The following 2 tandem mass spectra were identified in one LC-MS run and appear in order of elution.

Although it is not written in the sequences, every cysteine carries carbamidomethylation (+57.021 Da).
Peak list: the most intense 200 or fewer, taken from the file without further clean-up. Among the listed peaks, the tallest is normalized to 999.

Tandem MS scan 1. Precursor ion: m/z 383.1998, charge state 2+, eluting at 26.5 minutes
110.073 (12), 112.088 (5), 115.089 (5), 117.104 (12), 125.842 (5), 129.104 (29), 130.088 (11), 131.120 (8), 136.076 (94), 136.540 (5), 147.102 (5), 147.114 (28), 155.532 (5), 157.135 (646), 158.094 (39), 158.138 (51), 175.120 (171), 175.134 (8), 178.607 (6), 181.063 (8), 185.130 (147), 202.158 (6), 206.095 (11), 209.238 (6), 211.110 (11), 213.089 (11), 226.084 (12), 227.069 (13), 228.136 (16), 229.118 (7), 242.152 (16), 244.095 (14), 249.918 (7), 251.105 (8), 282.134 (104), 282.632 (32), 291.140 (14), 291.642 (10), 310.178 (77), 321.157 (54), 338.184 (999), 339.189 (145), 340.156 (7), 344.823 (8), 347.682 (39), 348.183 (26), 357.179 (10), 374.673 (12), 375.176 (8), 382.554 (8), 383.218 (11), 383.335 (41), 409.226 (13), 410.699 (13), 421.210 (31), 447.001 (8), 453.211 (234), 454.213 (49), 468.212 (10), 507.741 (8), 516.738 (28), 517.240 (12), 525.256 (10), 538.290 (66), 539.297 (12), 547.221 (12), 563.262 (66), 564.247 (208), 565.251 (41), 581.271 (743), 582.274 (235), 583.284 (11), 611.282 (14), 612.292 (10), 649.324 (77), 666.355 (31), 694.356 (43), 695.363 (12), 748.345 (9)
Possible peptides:
1. ALQDYR (99%)
PTMs: none | Neutral mass: 764.385 Da | Order taken from the database: none
Peak labels: 112.088 [imm. R-NH3] | 136.076 [imm. Y] | 157.135 [a2] | 158.094 [y1-NH3] | 158.138 [a2 isotope] | 175.120 [y1] | 185.130 [b2] | 242.152 [int LQ] | 244.095 [int QD] | 282.134 [y4-H2O^2] | 291.140 [y4^2] | 291.642 [y4^2 isotope] | 321.157 [y2-NH3] | 338.184 [y2] | 339.189 [y2 isotope] | 347.682 [y5^2] | 348.183 [y5^2 isotope] | 357.179 [int LQD] | 453.211 [y3] | 454.213 [y3 isotope] | 563.262 [y4-H2O] | 564.247 [y4-NH3] | 565.251 [y4-NH3 isotope] | 581.271 [y4] | 582.274 [y4 isotope] | 694.356 [y5] | 695.363 [y5 isotope]

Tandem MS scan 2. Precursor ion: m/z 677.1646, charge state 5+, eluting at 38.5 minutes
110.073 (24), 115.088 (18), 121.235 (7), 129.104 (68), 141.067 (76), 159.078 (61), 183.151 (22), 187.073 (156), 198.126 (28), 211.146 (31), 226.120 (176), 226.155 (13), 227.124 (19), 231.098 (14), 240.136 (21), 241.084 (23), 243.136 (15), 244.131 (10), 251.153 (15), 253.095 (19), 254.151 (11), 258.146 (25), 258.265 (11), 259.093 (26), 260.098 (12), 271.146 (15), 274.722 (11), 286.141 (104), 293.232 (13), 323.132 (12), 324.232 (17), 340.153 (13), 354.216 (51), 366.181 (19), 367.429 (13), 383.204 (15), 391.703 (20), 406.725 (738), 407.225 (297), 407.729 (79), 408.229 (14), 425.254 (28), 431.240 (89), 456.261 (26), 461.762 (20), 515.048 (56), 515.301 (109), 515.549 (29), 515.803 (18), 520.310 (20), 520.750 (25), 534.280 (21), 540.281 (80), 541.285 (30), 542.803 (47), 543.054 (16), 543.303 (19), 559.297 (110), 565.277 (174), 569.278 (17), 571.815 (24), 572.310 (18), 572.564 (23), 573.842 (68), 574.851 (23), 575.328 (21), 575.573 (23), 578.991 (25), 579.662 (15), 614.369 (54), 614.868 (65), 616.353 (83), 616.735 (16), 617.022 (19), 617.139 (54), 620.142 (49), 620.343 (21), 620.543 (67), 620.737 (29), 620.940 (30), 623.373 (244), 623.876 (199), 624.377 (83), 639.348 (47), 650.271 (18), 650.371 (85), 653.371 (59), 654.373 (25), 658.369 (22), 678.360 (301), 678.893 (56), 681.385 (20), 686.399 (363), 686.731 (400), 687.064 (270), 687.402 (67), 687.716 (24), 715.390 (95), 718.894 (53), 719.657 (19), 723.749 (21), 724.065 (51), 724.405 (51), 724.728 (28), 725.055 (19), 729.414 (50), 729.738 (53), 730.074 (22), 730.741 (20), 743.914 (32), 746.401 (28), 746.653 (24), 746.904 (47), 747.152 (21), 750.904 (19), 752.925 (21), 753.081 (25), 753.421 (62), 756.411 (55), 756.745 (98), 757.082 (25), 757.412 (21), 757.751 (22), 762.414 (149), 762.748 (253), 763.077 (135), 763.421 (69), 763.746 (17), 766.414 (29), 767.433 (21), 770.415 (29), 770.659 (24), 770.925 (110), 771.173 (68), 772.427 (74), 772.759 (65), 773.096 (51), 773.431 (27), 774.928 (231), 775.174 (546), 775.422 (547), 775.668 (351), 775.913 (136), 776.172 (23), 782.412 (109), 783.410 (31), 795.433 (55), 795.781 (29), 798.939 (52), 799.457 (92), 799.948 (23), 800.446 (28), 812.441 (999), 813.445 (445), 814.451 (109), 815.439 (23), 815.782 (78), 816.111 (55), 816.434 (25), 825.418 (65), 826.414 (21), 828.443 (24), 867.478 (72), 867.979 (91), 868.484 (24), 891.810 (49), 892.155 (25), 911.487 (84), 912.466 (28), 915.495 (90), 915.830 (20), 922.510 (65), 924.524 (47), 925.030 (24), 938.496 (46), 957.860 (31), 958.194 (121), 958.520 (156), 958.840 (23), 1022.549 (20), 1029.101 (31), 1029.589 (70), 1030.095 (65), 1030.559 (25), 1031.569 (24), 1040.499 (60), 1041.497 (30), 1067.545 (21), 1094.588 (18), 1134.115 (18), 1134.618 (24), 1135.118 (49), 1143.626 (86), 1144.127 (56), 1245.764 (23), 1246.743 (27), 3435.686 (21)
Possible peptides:
1. ADVPQKADLEEEPLLHNSKLDKVPGVQGQAR (99%)
PTMs: none | Neutral mass: 3380.787 Da | Order taken from the database: A1-D2, P4-Q5, A7-D8, P13-L14, N17-D21, G28-R31
Peak labels: 110.073 [imm. H] | 159.078 [a2] | 187.073 [b2] | 254.151 [int VPG] | 258.146 [a3] | 286.141 [b3] | 324.232 [int PLL] | 354.216 [int PQK] | 406.725 [y8^2] | 407.225 [y8^2 isotope] | 407.729 [y8^2 2nd isotope] | 408.229 [y8^2 3rd isotope] | 425.254 [int PQKA] | 431.240 [y4] | 456.261 [y9^2] | 520.310 [y10^2] | 534.280 [b10^2] | 540.281 [int PQKAD] | 541.285 [int PQKAD isotope] | 559.297 [y5] | 616.353 [y17^3] | 620.142 [y28^5] | 620.343 [y28^5 isotope] | 620.543 [y28^5 2nd isotope] | 639.348 [b6] | 653.371 [int PQKADL] | 654.373 [int PQKADL isotope] | 658.369 [y6] | 686.399 [y19^3] | 686.731 [y19^3 isotope] | 687.064 [y19^3 2nd isotope] | 687.402 [y19^3 3rd isotope] | 715.390 [y7] | 729.414 [y20^3] | 772.427 [y21^3] | 772.759 [y21^3 isotope] | 773.096 [y21^3 2nd isotope] | 773.431 [y21^3 3rd isotope] | 798.939 [y15^2] | 812.441 [y8] | 813.445 [y8 isotope] | 814.451 [y8 2nd isotope] | 815.439 [y22^3] | 825.418 [b8] | 826.414 [b8 isotope] | 867.478 [y16^2] | 867.979 [y16^2 isotope] | 868.484 [y16^2 2nd isotope] | 915.495 [y17-NH3^2] | 938.496 [b9] | 957.860 [y26^3] | 1029.101 [y19^2] | 1067.545 [b10]

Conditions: The biological source of the sample is Homo sapiens. The protein sample was treated with trypsin for digestion. Acquired with HCD fragmentation.